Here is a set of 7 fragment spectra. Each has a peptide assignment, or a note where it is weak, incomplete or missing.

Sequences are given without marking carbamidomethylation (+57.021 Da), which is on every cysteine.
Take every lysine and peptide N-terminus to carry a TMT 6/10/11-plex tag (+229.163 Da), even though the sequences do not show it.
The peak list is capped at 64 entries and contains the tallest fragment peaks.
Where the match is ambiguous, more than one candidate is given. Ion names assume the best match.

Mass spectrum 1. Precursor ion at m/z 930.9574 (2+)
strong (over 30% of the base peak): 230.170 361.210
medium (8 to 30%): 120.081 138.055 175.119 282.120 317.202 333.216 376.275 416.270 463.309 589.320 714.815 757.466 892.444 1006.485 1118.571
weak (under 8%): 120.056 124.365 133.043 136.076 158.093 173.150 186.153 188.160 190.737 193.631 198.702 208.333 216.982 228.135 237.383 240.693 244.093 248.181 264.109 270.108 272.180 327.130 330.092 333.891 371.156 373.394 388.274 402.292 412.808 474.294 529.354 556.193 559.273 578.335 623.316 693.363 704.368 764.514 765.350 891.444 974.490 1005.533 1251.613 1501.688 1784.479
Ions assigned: no assignments
Putative peptide: no peptide assigned

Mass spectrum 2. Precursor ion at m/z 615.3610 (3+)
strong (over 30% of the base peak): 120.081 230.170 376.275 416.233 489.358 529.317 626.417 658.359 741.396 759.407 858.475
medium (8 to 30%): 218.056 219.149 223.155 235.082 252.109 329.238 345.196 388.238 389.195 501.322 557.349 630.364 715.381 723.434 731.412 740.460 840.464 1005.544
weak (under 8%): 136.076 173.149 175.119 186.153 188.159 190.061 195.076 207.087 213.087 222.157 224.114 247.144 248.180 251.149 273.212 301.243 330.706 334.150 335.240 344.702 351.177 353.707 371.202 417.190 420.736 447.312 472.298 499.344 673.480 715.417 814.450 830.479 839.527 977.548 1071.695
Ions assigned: no assignments
Putative peptide: not identified

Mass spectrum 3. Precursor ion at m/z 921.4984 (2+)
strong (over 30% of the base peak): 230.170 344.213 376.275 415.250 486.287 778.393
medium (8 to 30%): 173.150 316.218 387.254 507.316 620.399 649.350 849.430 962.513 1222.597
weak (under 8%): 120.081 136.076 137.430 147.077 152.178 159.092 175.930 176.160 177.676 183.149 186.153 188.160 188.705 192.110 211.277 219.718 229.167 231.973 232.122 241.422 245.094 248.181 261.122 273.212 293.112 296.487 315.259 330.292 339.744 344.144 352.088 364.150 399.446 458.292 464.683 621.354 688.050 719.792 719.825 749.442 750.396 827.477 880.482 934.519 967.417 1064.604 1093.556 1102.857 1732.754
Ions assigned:
y1 +K: 376.275
y2 +M: 507.316
y3 +L: 620.399
y4 +E: 749.442
y5 +M: 880.482
y7 +AL: 1064.604
b1 +N: 344.213
b2 +A: 415.250
b3 +A: 486.287
b4 +Y: 649.350
b5 +E: 778.393
b6 +A: 849.430
b7 +L: 962.513
b8 +M: 1093.556
b9 +E: 1222.597
a1: 316.218
a2: 387.254
a3: 458.292
a4: 621.354
a5: 750.396
a7: 934.519
YE internal: 293.112
AYE internal: 364.150
immonium Y: 136.076
whole tag: 230.170
Putative peptide: NAAYEALMELMK (99%)
Modifications: only the fixed ones; Monoisotopic mass: 1840.9833 Da; Mass error: -0.6 ppm; Matched intensity: 77%; Bond coverage: 11 of 11

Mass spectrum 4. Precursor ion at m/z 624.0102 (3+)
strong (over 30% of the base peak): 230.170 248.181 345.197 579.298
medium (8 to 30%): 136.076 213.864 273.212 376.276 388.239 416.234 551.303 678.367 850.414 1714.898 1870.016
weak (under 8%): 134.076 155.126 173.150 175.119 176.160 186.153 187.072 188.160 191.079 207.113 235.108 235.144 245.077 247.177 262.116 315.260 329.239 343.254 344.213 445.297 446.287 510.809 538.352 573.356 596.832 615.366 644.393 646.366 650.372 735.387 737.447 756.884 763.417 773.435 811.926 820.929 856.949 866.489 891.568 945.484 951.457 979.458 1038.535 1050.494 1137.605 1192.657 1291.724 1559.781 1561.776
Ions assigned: no assignments
Putative peptide: unknown

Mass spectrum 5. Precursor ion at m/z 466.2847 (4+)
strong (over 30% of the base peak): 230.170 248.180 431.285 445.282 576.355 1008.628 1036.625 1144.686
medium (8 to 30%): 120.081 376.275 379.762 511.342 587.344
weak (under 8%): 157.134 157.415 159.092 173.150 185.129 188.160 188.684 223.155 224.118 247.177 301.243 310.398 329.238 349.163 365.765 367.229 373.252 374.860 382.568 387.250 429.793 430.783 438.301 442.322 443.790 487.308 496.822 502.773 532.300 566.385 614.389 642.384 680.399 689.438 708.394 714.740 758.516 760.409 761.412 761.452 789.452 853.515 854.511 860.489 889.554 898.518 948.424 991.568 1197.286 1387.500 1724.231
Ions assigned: no assignments
Putative peptide: not identified

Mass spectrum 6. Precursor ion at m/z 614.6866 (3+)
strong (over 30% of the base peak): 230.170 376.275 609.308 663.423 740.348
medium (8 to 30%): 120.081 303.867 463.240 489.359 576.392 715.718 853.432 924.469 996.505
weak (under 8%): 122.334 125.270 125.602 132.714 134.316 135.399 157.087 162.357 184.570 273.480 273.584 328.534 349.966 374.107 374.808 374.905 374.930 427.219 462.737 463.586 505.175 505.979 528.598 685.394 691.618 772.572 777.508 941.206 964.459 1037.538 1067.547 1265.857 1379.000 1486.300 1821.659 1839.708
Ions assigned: no assignments
Putative peptide: not identified

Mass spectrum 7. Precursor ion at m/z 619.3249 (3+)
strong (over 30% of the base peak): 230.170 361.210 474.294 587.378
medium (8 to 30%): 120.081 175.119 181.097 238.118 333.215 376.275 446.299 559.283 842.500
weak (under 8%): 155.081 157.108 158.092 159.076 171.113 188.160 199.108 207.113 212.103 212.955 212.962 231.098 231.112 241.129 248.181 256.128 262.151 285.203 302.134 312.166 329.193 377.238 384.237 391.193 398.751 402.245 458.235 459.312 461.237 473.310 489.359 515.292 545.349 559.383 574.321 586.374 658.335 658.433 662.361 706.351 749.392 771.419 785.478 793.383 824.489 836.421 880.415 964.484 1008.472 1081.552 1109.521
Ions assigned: no assignments
Putative peptide: no reliable match

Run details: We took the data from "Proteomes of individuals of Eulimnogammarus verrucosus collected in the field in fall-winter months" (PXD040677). Conditions of this sample: organism: Eulimnogammarus verrucosus; material: whole body; setting: lake littoral, field collected. The protein sample was treated with trypsin for digestion. Instrument | Q Exactive HF. Fragment m/z values are singly charged equivalents where a charge could be assigned, and as recorded otherwise.